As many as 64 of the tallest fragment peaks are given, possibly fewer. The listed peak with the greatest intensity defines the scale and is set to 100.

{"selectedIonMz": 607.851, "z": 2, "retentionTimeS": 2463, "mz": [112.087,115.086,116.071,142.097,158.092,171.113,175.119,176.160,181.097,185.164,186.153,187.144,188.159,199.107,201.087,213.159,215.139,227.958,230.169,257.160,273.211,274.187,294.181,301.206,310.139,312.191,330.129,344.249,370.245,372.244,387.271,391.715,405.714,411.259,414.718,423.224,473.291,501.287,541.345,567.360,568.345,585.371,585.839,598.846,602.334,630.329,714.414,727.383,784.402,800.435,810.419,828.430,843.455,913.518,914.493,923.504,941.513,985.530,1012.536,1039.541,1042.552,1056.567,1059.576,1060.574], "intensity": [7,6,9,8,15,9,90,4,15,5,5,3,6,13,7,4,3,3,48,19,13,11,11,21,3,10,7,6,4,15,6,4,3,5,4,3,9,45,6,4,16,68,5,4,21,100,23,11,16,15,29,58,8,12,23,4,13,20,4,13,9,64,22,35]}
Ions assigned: 630.329 -> b4; 175.119 -> y1; 585.371 -> y5; 828.430 -> b6; 230.169 -> cleaved tag; 501.287 -> b3; 810.419 -> b6-H2O; 914.493 -> y8; 714.414 -> y6; 301.206 -> b1; 602.334 -> a4; 257.160 -> y2-NH3; 568.345 -> y5-NH3; 158.092 -> y1-NH3; 800.435 -> a6; 372.244 -> b2; 181.097 -> int(PT-H2O); 941.513 -> b7; 273.211 -> a1; 199.107 -> int(PT); 913.518 -> a7; 294.181 -> int(PTI-H2O); 274.187 -> y2; 727.383 -> b5; 312.191 -> int(PTI); 171.113 -> int(PT-CO); 473.291 -> a3; 843.455 -> y7; 112.087 -> immonium R-NH3; 330.129 -> int(AEE); 201.087 -> int(AE); 344.249 -> a2; 387.271 -> y3; 411.259 -> int(PTIV); 185.164 -> int(IV-CO); 923.504 -> b7-H2O; 370.245 -> y3-NH3; 567.360 -> y5-H2O; 598.846 -> parent-H2O^2+; 213.159 -> int(IV); 187.144 -> int(TI-CO); 215.139 -> int(TI)
Candidates, best first: {"[+229.1629]-AAEEPTIVR": 0.99}
PTMs: a TMT 6/10/11-plex tag on the N-terminus
Monoisotopic mass: 1213.6869 Da
Cleavages seen: 8 of 8
Precursor neutral mass: 1213.687 Da
Specificity: one end was not made by the enzyme
Stretches of unproven order: none

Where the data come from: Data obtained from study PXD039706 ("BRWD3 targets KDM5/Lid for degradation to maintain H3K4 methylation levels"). Source species: Drosophila melanogaster. The digestion used trypsin. MS2 spectra: HCD, acquired on Orbitrap Fusion.